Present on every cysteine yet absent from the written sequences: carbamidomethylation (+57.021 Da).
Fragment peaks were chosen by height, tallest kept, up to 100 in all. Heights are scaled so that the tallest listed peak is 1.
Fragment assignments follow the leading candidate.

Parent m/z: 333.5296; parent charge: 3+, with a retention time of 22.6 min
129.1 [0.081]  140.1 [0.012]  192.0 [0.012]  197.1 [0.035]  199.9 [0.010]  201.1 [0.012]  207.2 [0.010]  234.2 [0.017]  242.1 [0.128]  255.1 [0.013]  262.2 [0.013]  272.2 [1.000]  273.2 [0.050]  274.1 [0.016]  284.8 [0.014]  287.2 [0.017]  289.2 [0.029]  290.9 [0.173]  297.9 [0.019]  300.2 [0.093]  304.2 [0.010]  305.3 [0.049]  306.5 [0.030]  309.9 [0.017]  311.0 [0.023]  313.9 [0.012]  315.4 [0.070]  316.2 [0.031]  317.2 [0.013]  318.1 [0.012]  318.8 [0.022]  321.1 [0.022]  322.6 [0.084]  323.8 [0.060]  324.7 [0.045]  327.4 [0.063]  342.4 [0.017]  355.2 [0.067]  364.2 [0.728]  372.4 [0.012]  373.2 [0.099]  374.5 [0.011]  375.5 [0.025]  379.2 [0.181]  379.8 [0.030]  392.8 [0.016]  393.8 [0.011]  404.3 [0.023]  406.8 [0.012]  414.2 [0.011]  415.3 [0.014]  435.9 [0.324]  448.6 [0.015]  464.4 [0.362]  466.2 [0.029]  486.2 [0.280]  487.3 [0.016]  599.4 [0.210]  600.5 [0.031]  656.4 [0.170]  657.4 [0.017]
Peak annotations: y2 = 272.2, y5++ = 322.6, y6++ = 379.2, y7++ = 435.9, y7+++ = 290.9, y8++ = 464.4, b2 = 129.1, b3 = 242.1, b4 = 355.2, b7++ = 364.2
Sequence: AGLLTRDPR
Confidence in the match: confident, 99%
Lower-ranked matches: n/a
PTMs: none | Precursor mass error: +0.1 ppm | Cleavages seen: 5 of 8 | Source protein: Small ribosomal subunit protein uS9 (rpsI, A6QJ59) | Residues: 101-109 | Neutral mass: 997.567 Da

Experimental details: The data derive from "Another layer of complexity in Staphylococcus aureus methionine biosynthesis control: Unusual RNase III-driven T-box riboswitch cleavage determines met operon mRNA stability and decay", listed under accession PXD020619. The biological material was derived from Staphylococcus aureus subsp. aureus str. Newman. The sample: strain: Newman; material: cells; medium: chemically defined medium without methionine; treatment: methionine addition after methionine deprivation; dose: 10 mM methionine; time: 240 min after methionine addition; method: Orbitrap Elite, label-free. The digesting enzyme was trypsin. The spectra were recorded with CID fragmentation. Low-resolution MS/MS; allow 0.5 m/z on fragment masses.